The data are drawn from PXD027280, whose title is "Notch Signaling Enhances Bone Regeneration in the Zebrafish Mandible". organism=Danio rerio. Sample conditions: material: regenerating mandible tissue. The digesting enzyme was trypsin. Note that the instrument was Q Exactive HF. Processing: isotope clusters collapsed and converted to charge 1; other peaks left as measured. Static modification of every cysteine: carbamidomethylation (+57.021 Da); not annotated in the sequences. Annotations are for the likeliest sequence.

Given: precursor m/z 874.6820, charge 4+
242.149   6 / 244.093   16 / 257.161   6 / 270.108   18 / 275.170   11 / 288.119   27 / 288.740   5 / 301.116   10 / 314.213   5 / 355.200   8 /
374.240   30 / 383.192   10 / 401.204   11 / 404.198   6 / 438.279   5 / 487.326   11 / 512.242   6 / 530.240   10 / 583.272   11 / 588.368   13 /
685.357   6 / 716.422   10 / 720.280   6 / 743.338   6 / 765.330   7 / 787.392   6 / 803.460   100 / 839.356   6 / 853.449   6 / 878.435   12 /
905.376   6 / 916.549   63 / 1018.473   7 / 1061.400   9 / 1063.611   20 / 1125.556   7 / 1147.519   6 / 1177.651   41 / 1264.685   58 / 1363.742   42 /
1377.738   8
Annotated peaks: y2 275.170 | y3 374.240 | y4 487.326 | y5 588.368 | y6 716.422 | y7 803.460 | y8 916.549 | y9 1063.611 | y10 1177.651 | y11 1264.685 | y12 1363.742 | b3 288.119 | b4 401.204 | b5 530.240 | y2-H2O 257.161 | b3-H2O 270.108 | b4-H2O 383.192 | b5-H2O 512.242 | b6-H2O 583.272 | b10-H2O 1061.400 | int. LQ 242.149 | int. NE 244.093 | int. NEG 301.116
Sequences that fit:
* DATLEACCGTLQNLTANEGIVSNFLSQTIVQK: 90%
Modified residues: only the fixed ones
Formula: C147H243N41O53S2
Precursor error: -0.9 ppm
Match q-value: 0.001
From protein: Plakophilin 1b (pkp1b, E7FBR0)
Protein positions: 548-579
Organism: Danio rerio
Stretches of unproven order: D1-T3, A6-I20, Q31-K32